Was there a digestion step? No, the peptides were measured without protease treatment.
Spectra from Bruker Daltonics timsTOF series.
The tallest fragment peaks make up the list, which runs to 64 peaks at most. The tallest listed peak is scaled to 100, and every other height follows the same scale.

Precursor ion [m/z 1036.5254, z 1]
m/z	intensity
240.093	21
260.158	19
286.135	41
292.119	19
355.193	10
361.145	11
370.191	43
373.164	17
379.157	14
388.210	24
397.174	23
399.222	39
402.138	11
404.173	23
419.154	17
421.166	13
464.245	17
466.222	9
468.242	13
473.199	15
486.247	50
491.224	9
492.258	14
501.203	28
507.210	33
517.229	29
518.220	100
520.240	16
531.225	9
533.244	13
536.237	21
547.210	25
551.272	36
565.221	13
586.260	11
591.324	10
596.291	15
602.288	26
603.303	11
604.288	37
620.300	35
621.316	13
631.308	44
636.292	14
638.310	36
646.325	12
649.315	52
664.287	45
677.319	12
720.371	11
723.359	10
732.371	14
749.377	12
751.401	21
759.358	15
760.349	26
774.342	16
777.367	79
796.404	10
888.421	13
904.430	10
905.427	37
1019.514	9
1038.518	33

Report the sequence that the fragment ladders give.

The precursor appears at m/z 1036.5254 with charge 1+; its neutral mass is 1035.518 Da.

Reading from the C-terminal end, the y series starts at water plus a proton (19.018):
y2 260.158: +241.140 = a gap that could be L/I + Q
y3 388.210: +128.052 = Q
y4 551.272: +163.062 = Y
y5 638.310: +87.038 = S
y6 751.401: +113.091 = L/I
Subtracting the last y ion from MH+: 285.12 = a gap that could be E + R

b series read N-terminus first; origin at a proton (1.007):
b? 286.135: +285.128 = a gap that could be E + R
b? 399.222: +113.087 = L/I
b? 486.247: +87.025 = S
b? 649.315: +163.068 = Y
b? 777.367: +128.052 = Q
b? 905.427: +128.060 = Q
Interval from the last b ion to the full peptide (MH+ less H2O): 113.09 = L/I

That gives <285.128>LSYQQL; these steps do not settle the rest. Each L may be isoleucine.

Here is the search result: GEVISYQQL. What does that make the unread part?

285.128 = GEV (calculated 285.132)
Peptide mass: 1035.524 Da (calculated).

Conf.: secure, 99%
Fragment assignments:
m/z 260.158: y2+
m/z 286.135: b3+
m/z 361.145: SYQ-H2O internal
m/z 379.157: SYQ internal
m/z 388.210: y3+
m/z 399.222: b4+
m/z 468.242: b5-H2O+
m/z 486.247: b5+
m/z 507.210: SYQQ internal
m/z 551.272: y4+
m/z 620.300: y5-H2O+
m/z 621.316: a6+
m/z 631.308: b6-H2O+
m/z 638.310: y5+
m/z 649.315: b6+
m/z 749.377: a7+
m/z 751.401: y6+
m/z 759.358: b7-H2O+
m/z 760.349: b7-NH3+
m/z 777.367: b7+
m/z 888.421: b8-NH3+
m/z 905.427: b8+
m/z 1019.514: p-NH3+